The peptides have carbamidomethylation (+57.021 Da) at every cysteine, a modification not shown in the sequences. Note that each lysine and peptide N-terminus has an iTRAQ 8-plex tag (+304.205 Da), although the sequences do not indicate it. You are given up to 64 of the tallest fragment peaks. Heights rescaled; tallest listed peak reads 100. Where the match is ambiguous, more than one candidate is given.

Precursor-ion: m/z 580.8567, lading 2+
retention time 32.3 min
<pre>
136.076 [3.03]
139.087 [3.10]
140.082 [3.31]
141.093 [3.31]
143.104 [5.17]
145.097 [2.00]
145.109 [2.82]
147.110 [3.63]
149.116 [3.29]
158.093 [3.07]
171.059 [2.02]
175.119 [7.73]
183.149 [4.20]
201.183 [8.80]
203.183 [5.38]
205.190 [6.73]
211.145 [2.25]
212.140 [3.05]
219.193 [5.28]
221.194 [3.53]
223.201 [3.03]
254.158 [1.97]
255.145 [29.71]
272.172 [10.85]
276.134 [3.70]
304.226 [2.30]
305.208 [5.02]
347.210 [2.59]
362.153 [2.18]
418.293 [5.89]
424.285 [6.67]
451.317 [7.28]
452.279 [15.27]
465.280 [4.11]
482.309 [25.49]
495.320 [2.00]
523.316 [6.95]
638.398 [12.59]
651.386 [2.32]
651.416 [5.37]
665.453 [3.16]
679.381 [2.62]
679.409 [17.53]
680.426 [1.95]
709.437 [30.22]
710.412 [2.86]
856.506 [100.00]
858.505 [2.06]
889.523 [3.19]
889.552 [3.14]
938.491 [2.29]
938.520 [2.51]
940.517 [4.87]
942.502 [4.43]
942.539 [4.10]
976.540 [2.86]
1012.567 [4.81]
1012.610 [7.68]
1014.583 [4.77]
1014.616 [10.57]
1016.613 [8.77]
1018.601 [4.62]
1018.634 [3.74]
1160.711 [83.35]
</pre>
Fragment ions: no assignments
Proposed peptide: unidentified
Neutral mass: 1159.699 Da

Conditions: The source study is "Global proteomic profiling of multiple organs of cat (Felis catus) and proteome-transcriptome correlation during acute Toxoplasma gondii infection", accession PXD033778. The analysed material came from Felis catus. Conditions of this sample: time: 7 days post-infection. Enzyme used for proteolysis: trypsin. Mass spectrometer used: TripleTOF 5600.